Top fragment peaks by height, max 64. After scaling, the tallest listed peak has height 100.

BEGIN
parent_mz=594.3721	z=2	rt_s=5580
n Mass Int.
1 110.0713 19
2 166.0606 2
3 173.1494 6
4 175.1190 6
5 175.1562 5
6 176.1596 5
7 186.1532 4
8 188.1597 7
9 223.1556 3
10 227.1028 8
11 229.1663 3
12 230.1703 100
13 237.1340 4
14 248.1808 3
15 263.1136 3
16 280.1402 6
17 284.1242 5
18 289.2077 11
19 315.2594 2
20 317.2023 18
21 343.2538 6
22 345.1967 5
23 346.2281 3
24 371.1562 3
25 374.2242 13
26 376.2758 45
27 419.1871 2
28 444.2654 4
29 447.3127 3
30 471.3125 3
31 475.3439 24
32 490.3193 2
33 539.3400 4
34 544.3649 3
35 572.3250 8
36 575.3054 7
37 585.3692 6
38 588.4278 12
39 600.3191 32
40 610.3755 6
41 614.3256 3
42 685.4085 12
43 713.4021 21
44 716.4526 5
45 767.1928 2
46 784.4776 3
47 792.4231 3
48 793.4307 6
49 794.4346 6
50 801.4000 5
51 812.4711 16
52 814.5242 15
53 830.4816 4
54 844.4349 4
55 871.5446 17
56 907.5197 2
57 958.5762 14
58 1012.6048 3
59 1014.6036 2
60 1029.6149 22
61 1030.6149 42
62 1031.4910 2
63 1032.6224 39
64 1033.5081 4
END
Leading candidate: (tmt)-SGPEIVK(tmt), 95%
Formula: C48[13C]8H96N10[15N]2O15 | Calculated mass: 1186.7327 Da | Precursor mass error: -2.6 ppm | Matched intensity: 55% | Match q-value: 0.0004 | Observed mass: 1186.730 Da | Order not shown by the fragments: P3-E4
Ion assignments:
376.2758,y_1
475.3439,y_2
588.4278,y_3
814.5242,y_5
871.5446,y_6
317.2023,b_1
374.2242,b_2
600.3191,b_4
713.4021,b_5
812.4711,b_6
289.2077,a_1
346.2281,a_2
572.3250,a_4
685.4085,a_5
784.4776,a_6
585.3692,prec-H2O++
284.1242,internal GPE
230.1703,cleaved tag
Looks chimeric with: (tmt)-DVMPEVNR, charge 2, m/z 594.82; its peaks: y_1 175.1190, b_2 444.2654, b_3 575.3054, y_5 614.3256, b_5 801.4000, y_7 844.4349

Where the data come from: Organism of origin: Mus musculus. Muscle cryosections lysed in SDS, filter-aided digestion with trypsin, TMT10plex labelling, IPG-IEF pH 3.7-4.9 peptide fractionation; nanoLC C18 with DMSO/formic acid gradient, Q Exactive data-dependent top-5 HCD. The sample: strain: C57BL/6 background; material: tibialis anterior muscle; health: mixed: healthy and Duchenne muscular dystrophy models; time: 16 weeks of age; multiplexed genotypes: wild type, mdx, mdx52 (3 mice each). Cleaved with trypsin. The mass spectrometer used was Q Exactive, with HCD as the fragmentation method.